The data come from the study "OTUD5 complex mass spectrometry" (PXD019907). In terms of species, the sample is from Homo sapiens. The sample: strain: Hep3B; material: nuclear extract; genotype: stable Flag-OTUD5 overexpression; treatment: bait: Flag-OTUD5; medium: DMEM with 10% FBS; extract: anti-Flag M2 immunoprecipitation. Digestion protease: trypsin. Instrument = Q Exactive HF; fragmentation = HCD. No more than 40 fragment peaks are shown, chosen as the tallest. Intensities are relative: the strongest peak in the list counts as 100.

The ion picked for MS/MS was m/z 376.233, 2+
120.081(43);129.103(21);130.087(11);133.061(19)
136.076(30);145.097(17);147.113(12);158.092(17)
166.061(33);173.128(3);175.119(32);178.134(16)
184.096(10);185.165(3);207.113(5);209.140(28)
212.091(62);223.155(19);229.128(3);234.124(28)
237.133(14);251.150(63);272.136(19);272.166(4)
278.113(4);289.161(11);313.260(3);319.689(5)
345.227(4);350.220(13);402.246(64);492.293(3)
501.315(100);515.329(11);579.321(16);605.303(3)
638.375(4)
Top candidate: VHILGGR (more likely than not)
Neutral mass: 750.451 Da
Fragment ions:
- 175.119: y_1
- 289.161: y_3
- 402.246: y_4
- 515.329: y_5
- 237.133: b_2
- 350.220: b_3
- 158.092: y_1-17
- 272.136: y_3-17
- 209.140: a_2